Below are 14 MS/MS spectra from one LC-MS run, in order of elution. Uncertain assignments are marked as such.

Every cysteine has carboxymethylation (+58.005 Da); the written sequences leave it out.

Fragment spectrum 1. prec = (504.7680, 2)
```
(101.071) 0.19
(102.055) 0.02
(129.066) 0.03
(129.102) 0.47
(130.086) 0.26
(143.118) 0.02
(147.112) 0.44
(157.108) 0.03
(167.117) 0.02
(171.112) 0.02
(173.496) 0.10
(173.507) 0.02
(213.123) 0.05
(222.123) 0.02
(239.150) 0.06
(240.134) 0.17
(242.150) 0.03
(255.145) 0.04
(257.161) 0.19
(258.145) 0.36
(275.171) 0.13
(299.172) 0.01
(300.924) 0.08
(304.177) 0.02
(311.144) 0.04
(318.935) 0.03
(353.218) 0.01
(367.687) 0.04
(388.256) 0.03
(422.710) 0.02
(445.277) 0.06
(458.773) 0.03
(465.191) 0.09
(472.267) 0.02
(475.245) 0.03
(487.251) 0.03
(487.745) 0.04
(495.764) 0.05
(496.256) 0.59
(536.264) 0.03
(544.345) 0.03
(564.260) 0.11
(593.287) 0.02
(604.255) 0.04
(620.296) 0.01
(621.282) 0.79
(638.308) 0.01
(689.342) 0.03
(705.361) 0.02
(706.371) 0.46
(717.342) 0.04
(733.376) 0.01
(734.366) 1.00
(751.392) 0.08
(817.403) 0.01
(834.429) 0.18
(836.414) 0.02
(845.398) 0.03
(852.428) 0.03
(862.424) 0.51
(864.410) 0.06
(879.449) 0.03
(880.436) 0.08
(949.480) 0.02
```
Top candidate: RFCVGLQK
Confidence: 0.99
Elemental formula: C44H73N13O12S
Precursor error: -0.8 ppm
Explained intensity: 85%
Bonds covered: 7 of 7
Fragment assignments: b6 (734.366), b5 (621.282), precursor-NH3 2+ (496.256), b7 (862.424), y1-H2O (129.102), a6 (706.371), y1 (147.112), y2-NH3 (258.145), y1-NH3 (130.086), y2-H2O (257.161), imm(Q) (101.071), a7 (834.429), y2 (275.171), b4 (564.260), b3 (465.191), y4 (445.277), precursor-H2O 2+ (495.764), b6-NH3 (717.342), b5-NH3 (604.255), b6 2+ (367.687), b5 2+ (311.144), a4 (536.264), internal-LQ (242.150), b7-NH3 (845.398), y7 (852.428), y3 (388.256), y5 (544.345), y6 (705.361), internal-GL-CO (143.118), b2 (304.177), a5 (593.287), b7-H2O 2+ (422.710), internal-GL (171.112), internal-GLQ (299.172)

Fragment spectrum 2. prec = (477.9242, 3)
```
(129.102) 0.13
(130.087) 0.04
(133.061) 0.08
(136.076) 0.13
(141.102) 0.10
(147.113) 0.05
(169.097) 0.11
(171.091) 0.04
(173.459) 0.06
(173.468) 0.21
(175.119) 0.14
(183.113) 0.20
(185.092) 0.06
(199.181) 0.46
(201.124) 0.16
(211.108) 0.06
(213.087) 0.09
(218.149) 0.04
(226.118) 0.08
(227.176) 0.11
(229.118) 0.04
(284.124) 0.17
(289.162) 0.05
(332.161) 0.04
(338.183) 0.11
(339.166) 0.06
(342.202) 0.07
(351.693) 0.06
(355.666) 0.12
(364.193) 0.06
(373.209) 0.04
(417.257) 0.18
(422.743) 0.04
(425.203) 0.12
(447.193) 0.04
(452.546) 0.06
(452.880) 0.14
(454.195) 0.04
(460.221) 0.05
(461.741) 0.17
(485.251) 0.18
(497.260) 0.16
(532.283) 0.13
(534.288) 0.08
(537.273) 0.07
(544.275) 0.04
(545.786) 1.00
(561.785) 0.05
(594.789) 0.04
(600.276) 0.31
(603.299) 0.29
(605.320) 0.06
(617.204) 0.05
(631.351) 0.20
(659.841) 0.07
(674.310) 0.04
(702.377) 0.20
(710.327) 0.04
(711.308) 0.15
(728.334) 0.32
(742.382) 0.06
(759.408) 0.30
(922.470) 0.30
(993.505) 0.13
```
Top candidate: ILDPAYQVDKGGR
Confidence: 0.99
Elemental formula: C63H102N18O20
Precursor error: -0.7 ppm
Explained intensity: 60%
Bonds covered: 11 of 12
Fragment assignments: y10 2+ (545.786), a2 (199.181), y8 (922.470), y7 (759.408), y11 2+ (603.299), y6 (631.351), y4 (417.257), y8 2+ (461.741), internal-DPA (284.124), internal-LD-CO (201.124), y9 2+ (497.260), y1 (175.119), y5 (532.283), y9 (993.505), imm(Y) (136.076), internal-PA (169.097), b2 (227.176), internal-PA-CO (141.102), internal-DP (213.087), b3 (342.202), y12 2+ (659.841), y10-NH3 2+ (537.273), internal-DP-CO (185.092), y7-NH3 (742.382), y10 3+ (364.193), internal-PAYQ (460.221), y3 (289.162), internal-PAYQVD (674.310), internal-PAY (332.161), internal-LD (229.118), y11-NH3 2+ (594.789)

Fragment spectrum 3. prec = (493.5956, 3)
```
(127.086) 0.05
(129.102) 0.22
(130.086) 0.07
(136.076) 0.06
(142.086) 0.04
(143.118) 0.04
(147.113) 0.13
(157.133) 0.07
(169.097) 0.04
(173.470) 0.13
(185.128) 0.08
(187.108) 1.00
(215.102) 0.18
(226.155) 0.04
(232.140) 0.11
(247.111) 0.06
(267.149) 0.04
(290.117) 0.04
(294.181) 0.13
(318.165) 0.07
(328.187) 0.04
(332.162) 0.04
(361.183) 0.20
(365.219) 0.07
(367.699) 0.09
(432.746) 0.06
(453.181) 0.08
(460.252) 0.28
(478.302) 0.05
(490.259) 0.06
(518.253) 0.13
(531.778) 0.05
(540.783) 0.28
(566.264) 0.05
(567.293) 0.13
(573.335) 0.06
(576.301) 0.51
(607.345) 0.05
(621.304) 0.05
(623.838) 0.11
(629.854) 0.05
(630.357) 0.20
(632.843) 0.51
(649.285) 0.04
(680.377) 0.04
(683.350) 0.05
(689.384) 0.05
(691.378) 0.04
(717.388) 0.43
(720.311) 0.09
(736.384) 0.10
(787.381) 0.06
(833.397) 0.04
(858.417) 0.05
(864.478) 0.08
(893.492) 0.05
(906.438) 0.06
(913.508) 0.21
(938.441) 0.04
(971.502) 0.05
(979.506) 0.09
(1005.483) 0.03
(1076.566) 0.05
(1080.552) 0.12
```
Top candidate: ICKYPVSGLVEGR
Confidence: 0.99
Elemental formula: C65H107N17O20S
Precursor error: +3.4 ppm
Explained intensity: 26%
Bonds covered: 10 of 12
Fragment assignments: y7 (717.388), y4 (460.252), y9 (913.508), y6 (630.357), y3 (361.183), y2 (232.140), internal-CKY (453.181), y5 (573.335), imm(Y) (136.076), a2 (247.111), b8 (906.438), b4 (566.264), y12 2+ (683.350), y10 (1076.566), b5 2+ (332.162)
Probably co-isolated: DVIATDKEEIAFK/3 at m/z 493.60, with y1 (147.113), b2 (215.102), y2 (294.181), b3 (328.187), y3 (365.219), y4 (478.302), y5 (607.345), y6 (736.384), y7 (864.478), y8 (979.506), y9 (1080.552)

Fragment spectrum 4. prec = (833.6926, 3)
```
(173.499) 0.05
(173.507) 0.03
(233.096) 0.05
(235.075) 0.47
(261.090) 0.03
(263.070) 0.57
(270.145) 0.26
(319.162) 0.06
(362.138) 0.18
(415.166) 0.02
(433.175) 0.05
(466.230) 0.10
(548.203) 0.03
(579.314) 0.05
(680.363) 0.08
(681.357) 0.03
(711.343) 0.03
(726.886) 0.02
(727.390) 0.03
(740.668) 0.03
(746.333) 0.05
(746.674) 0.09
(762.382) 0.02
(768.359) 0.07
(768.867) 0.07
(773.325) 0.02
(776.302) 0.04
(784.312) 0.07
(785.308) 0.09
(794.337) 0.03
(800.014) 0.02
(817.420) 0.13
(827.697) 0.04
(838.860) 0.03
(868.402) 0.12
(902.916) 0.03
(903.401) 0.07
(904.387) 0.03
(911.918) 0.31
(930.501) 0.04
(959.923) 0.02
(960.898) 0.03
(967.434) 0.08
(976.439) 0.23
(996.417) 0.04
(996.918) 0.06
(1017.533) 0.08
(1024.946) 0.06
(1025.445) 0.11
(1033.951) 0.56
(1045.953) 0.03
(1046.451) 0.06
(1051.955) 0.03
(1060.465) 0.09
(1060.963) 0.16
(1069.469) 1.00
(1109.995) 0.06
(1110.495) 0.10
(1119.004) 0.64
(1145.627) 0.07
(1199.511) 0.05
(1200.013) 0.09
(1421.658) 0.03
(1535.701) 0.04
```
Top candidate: TCVADESAENCDKSIHTLFGDK
Confidence: 0.50
Lower-ranked matches: TCVADESAENCDKSLHTLFGDK (0.50)
These differ only by I and L, which have the same mass.
Fragment assignments (top candidate): y19 2+ (1069.469), y20 2+ (1119.004), b2 (263.070), y18 2+ (1033.951), a2 (235.075), y16 2+ (911.918), y17 2+ (976.439), b3 (362.138), y19-NH3 2+ (1060.963), y7 (817.420), y15 2+ (868.402), y18-NH3 2+ (1025.445), y4 (466.230), y20-NH3 2+ (1110.495), y20 3+ isotope (746.674), y21 2+ isotope (1200.013), y19-H2O 2+ (1060.465), y17-H2O 2+ (967.434), y6 (680.363), y9 (1017.533), y13 2+ isotope (768.867), y13 2+ (768.359), y10 (1145.627), y16-NH3 2+ (903.401), y18-H2O 2+ (1024.946), y3 (319.162), y20-H2O 2+ (1109.995), y21 2+ (1199.511), y5 (579.314), y20 3+ (746.333), b4 (433.175), internal-CV-CO (233.096), y13 (1535.701), precursor-H2O 3+ (827.697), y8 (930.501), b5 (548.203), internal-CV (261.090), y16-H2O 2+ (902.916), y12 2+ (711.343), b4-H2O (415.166), y21 3+ (800.014)

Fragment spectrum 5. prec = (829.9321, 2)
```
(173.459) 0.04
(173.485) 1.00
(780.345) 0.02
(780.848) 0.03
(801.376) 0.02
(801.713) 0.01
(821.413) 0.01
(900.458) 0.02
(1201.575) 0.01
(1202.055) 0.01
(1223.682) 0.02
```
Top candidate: FSGGSPILGYYVDKR
Confidence: 0.30
Lower-ranked matches: FSGGSPIIGYYVDKR (0.30)
These differ only by I and L, which have the same mass.
Fragment assignments (top candidate): y7 (900.458), y10 (1223.682), precursor-NH3 2+ (821.413)

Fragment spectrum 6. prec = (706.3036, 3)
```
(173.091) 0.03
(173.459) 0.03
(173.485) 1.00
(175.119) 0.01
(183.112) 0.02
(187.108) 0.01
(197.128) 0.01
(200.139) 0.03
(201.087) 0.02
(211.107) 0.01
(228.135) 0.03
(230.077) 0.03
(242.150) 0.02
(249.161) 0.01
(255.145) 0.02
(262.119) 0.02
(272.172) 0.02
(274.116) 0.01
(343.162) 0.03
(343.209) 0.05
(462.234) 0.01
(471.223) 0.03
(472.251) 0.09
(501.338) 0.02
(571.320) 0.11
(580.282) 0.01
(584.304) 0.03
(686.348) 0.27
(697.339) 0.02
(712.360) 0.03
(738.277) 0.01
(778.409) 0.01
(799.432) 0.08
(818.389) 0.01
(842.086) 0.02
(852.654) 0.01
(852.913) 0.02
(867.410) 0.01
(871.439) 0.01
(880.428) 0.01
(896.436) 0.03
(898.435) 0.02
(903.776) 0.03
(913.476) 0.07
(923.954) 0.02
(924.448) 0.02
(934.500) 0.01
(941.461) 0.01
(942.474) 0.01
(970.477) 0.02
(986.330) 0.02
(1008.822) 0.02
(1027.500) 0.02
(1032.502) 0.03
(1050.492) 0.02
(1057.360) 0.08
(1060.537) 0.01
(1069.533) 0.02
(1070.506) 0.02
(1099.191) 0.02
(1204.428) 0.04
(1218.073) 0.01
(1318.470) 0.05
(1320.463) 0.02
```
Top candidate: AKDFCDSCAFNIDVEAPR
Confidence: 0.99
Elemental formula: C89H133N23O33S2
Precursor error: +0.6 ppm
Explained intensity: 36%
Bonds covered: 13 of 17
Fragment assignments: y6 (686.348), y5 (571.320), y4 (472.251), b9 (1057.360), y7 (799.432), y8 (913.476), y3 (343.209), b11 (1318.470), b10 (1204.428), internal-NID (343.162), b2 (200.139), b8 (986.330), y2-NH3 (255.145), y2 (272.172), b2-NH3 (183.112), y1 (175.119), y9 (1060.537), b6 (738.277), b4 (462.234)

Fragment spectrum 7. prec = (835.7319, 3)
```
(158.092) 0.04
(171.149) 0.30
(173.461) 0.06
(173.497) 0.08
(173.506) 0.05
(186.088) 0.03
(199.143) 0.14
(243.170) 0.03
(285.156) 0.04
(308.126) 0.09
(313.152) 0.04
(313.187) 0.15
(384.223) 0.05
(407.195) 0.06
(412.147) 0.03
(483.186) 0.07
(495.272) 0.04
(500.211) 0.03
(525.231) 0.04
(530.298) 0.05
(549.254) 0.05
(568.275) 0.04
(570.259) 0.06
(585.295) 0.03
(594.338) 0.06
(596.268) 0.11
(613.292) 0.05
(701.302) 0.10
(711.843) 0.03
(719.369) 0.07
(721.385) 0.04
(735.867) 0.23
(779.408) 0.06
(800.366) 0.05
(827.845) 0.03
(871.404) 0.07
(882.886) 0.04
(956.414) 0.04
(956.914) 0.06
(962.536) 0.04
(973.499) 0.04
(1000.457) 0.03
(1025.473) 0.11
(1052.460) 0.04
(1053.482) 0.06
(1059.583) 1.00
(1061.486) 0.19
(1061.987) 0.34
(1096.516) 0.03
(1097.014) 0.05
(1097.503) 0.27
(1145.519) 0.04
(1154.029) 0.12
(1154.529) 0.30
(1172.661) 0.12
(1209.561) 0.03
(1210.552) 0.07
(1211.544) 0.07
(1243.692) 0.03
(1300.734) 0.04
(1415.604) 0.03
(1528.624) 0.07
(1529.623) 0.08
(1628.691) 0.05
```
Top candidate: VVNAPIFHVNSDDPEAVMYVCK
Confidence: 0.99
Elemental formula: C111H169N27O35S2
Precursor error: +0.9 ppm
Explained intensity: 49%
Bonds covered: 14 of 21
Fragment assignments: y18 2+ isotope (1061.987), y20 2+ isotope (1154.529), a2 (171.149), y9 (1097.503), y18 2+ (1061.486), b3 (313.187), b2 (199.143), y20 2+ (1154.029), y5 (701.302), y2 (308.126), y13 isotope (1529.623), y7 (871.404), y13 (1528.624), y4 (570.259), y3 (407.195), y16 2+ isotope (956.914), internal-PIFHV (594.338), y19 2+ (1097.014), b4 (384.223), y6 (800.366), y9 2+ (549.254), internal-PIFH (495.272), y20-NH3 2+ (1145.519), internal-VNA (285.156), y16 2+ (956.414), y15 2+ (882.886), y8 (1000.457)

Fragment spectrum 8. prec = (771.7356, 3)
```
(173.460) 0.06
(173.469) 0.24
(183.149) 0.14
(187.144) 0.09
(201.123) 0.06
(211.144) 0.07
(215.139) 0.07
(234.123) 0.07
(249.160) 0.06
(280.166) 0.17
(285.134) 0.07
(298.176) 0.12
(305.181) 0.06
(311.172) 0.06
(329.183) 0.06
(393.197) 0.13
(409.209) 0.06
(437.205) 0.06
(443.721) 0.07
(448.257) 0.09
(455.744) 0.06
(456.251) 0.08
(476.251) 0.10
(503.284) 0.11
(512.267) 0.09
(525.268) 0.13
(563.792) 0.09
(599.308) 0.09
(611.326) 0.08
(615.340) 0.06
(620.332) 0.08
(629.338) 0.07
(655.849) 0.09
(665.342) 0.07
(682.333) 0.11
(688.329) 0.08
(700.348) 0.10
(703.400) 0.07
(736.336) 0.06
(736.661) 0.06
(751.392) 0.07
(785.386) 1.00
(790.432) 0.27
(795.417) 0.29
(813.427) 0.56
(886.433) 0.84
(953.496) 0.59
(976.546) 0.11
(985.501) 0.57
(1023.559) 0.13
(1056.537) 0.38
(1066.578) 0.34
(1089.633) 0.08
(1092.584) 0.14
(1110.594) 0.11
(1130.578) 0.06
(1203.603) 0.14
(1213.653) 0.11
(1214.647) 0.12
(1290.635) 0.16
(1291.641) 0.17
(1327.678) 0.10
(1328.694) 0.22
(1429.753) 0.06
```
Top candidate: FHAGVSTLPLSFAVTPYGYASK
Confidence: 0.99
Elemental formula: C110H161N25O30
Precursor error: +0.4 ppm
Explained intensity: 66%
Bonds covered: 14 of 21
Fragment assignments: y7 (785.386), y8 (886.433), y9 (985.501), b8 (813.427), y10 (1056.537), b8-H2O (795.417), b13 (1328.694), internal-PLS-H2O (280.166), y12 isotope (1291.641), y12 (1290.635), internal-LP-CO (183.149), b11-H2O (1092.584), y11 (1203.603), y7 2+ (393.197), b10 (1023.559), y5 (525.268), internal-PLS (298.176), b7-H2O (682.333), b10-H2O 2+ (503.284), b11 (1110.594), b7 (700.348), b5 (512.267), internal-TL-CO (187.144), b13-H2O 2+ (655.849), y6 (688.329), b12-H2O 2+ (620.332), b2 (285.134), internal-TL (215.139), internal-LP (211.144), b12 2+ (629.338), y8 2+ (443.721), internal-LS (201.123), b9 2+ (455.744), y3 (305.181)

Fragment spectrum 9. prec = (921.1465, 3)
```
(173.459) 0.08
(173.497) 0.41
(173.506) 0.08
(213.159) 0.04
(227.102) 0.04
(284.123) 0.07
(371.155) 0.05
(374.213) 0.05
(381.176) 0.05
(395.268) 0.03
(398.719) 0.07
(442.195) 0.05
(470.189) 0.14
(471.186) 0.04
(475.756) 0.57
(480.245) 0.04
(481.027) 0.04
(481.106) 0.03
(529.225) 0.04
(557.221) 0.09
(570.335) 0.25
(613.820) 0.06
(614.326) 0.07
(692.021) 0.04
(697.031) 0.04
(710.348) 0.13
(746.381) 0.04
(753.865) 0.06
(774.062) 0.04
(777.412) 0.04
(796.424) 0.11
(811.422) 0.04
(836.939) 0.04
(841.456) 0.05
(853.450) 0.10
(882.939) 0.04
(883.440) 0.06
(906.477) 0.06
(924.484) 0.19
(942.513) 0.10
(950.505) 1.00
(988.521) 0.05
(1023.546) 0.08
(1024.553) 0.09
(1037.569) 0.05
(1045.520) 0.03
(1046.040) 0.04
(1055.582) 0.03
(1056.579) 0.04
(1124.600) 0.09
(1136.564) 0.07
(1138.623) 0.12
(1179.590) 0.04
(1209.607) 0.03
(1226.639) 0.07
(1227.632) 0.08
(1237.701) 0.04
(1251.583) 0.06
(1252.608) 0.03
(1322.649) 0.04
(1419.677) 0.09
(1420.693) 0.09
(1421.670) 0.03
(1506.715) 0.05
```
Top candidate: VLLSLAEDTLTVSPADGEPGPEPVAQR
Confidence: 0.99
Elemental formula: C120H197N31O43
Precursor error: -0.2 ppm
Explained intensity: 60%
Bonds covered: 14 of 26
Fragment assignments: y9 (950.505), y9 2+ (475.756), y5 (570.335), internal-PADGE (470.189), y14 2+ (710.348), b11-H2O (1138.623), y7 (796.424), y8 (853.450), b9 (942.513), y14 (1419.677), y11 (1136.564), y7 2+ (398.719), internal-PAD (284.123), y15 2+ (753.865), y12 (1251.583), b10-H2O (1037.569), internal-EPGP (381.176), y3 (374.213), y15 (1506.715), internal-SPAD (371.155), b8 (841.456), b12-H2O (1237.701), b10 isotope (1056.579), internal-EP (227.102), y13 (1322.649), b2 (213.159), y24-H2O 2+ (1209.607), b10 (1055.582), b4-H2O (395.268)

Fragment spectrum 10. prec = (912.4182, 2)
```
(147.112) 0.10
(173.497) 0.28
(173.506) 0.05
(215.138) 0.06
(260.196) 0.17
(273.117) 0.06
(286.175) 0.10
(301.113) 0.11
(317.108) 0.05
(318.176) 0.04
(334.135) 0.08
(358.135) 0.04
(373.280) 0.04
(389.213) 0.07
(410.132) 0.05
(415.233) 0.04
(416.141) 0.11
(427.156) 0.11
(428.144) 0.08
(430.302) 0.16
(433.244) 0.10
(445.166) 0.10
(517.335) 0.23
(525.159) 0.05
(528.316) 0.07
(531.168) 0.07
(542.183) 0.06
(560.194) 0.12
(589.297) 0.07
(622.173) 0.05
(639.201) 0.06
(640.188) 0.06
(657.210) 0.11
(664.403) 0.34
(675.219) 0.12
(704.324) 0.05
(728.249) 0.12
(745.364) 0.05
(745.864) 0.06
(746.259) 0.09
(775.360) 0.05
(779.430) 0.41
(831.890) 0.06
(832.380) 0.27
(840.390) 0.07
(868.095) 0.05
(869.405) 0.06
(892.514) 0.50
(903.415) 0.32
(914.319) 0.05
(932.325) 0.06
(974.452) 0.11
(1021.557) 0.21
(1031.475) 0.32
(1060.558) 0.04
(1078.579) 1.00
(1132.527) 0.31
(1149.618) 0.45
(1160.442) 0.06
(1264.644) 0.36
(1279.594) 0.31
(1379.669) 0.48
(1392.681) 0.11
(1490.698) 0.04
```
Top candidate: SGDGQDDAGELDFSGLLK
Confidence: 0.99
Elemental formula: C76H118N20O32
Precursor error: -0.1 ppm
Explained intensity: 68%
Bonds covered: 15 of 17
Fragment assignments: y10 (1078.579), y8 (892.514), y13 (1379.669), y11 (1149.618), y7 (779.430), y12 (1264.644), y6 (664.403), precursor-H2O 2+ (903.415), y5 (517.335), y9 (1021.557), y2 (260.196), y4 (430.302), b7 (675.219), b8-H2O (728.249), b6 (560.194), internal-DGQD (416.141), b5-H2O (427.156), internal-DGQ (301.113), b7-H2O (657.210), b5 (445.166), y1 (147.112), b8 (746.259), b5-NH3 (428.144), y16 2+ (840.390), b10 (932.325), b6-H2O (542.183), b12 (1160.442), y14-H2O 2+ isotope (745.864), b10-H2O (914.319), y14-H2O 2+ (745.364), b4 (317.108), y10-H2O (1060.558), y3 (373.280), y14-NH3 (1490.698), internal-GDGQ (358.135)
Probably co-isolated: TLAFLFTGAAGADAEAGGGK/2 at m/z 912.96, with b2 (215.138), b3 (286.175), y4 (318.176), y5 (389.213), b4 (433.244), y7 (589.297), y8 (704.324), y9 (775.360), y10 (832.380), y12 (974.452), y13 (1031.475), y14 (1132.527), y15 (1279.594), y16 (1392.681)

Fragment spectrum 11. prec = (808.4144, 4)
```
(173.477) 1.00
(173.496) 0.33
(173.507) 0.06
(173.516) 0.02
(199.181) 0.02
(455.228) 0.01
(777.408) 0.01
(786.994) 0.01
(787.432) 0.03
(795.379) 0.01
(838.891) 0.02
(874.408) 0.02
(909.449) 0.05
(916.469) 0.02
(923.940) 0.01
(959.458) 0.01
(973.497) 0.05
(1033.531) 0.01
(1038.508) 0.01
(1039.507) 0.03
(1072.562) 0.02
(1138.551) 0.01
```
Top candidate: ILTVEDHYYEGGLGEAVAAAVVGEPDVTVTR
Confidence: 0.90
Elemental formula: C143H224N36O49
Precursor error: +4.4 ppm
Explained intensity: 11%
Bonds covered: 8 of 30
Fragment assignments: y9 (973.497), y7 (787.432), a2 (199.181), y10 (1072.562), b16 2+ (874.408), b15 2+ (838.891), y8 (916.469), b17 2+ (923.940), b18 2+ (959.458)

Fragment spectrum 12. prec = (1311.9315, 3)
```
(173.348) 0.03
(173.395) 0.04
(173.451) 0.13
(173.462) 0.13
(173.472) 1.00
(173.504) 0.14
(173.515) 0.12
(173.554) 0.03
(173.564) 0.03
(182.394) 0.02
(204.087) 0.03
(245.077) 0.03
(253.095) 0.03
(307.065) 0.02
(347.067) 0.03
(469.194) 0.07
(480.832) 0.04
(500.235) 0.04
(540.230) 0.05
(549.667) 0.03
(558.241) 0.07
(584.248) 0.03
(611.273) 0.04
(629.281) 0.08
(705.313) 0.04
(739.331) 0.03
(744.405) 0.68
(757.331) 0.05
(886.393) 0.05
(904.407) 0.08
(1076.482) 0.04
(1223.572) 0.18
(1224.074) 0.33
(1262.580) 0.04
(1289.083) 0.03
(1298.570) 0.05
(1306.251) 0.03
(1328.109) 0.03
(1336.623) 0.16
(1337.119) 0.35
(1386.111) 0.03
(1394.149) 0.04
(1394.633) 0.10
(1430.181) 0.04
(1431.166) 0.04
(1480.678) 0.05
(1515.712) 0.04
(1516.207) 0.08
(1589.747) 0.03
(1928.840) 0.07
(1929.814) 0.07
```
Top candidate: EIEDAAQFATADPEPPLEELGYHIYCNDPPFEVR
Confidence: 0.90
Elemental formula: C176H253N41O60S
Precursor error: -0.0 ppm
Explained intensity: 51%
Bonds covered: 10 of 33
Fragment assignments: y6 (744.405), y22 2+ isotope (1337.119), y20 2+ isotope (1224.074), y20 2+ (1223.572), y22 2+ (1336.623), b8 (904.407), y26 2+ isotope (1516.207), b6 (629.281), b5 (558.241), b4-H2O (469.194), b5-H2O (540.230), b7 (757.331), b8-H2O (886.393), y23 2+ (1394.149), b23 2+ (1262.580), b6-H2O (611.273), b10 (1076.482), y26 2+ (1515.712), y22-NH3 2+ (1328.109), precursor-NH3 3+ (1306.251), b7-H2O (739.331)

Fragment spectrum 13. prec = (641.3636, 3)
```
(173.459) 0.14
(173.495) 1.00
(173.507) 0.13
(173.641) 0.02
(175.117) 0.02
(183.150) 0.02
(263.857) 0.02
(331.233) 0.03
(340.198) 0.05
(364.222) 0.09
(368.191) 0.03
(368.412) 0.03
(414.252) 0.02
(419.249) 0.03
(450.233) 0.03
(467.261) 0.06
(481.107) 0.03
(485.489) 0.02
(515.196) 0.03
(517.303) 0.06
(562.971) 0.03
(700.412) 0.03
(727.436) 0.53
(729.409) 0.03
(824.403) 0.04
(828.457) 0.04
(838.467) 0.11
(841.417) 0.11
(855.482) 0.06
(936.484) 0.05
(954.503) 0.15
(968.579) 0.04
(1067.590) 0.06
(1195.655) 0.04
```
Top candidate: GPNVVGPYGLLQPIADALK
Confidence: 0.90
Elemental formula: C89H144N22O25
Precursor error: +0.9 ppm
Explained intensity: 49%
Bonds covered: 8 of 18
Fragment assignments: y7 (727.436), b10 (954.503), y8-NH3 (838.467), b9 (841.417), y7 2+ (364.222), b11 (1067.590), y8 (855.482), y5 (517.303), b5 (467.261), a4 (340.198), b10-H2O (936.484), b9-NH3 (824.403), b12 (1195.655), y9 (968.579), b5-NH3 (450.233), y3 (331.233), y8-H2O 2+ (419.249), b4 (368.191)

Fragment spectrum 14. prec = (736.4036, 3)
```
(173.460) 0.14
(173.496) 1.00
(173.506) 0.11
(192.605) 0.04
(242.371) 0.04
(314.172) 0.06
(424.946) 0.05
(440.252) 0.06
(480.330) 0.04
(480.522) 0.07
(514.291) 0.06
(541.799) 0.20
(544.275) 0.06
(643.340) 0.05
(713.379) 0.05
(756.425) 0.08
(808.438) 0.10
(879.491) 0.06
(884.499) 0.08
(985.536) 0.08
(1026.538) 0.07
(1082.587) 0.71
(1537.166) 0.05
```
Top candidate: EALAQTVLAEVPTQLVSYFK
Confidence: 0.90
Elemental formula: C102H163N23O31
Precursor error: +0.2 ppm
Explained intensity: 48%
Bonds covered: 9 of 19
Fragment assignments: y9 (1082.587), y9 2+ (541.799), y6 (756.425), y7 (884.499), y8 (985.536), b10 (1026.538), internal-PTQL (440.252), y4 (544.275), b9-H2O (879.491), b3 (314.172), b7 (713.379), y5 (643.340)

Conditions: The sample material stems from Sus scrofa. Vocal fold dECM made by NaCl lysis, nuclease and isopropanol washes, then cryomilling. Lysates run as a single stacking gel band, reduced with DTT, alkylated with iodoacetic acid, trypsin digested. Nano-LC C18 3 h gradient, Orbitrap Fusion, HCD top speed. Sample conditions: material: vocal fold; treatment: native (not decellularized). Protease: trypsin. Spectra from Orbitrap Fusion.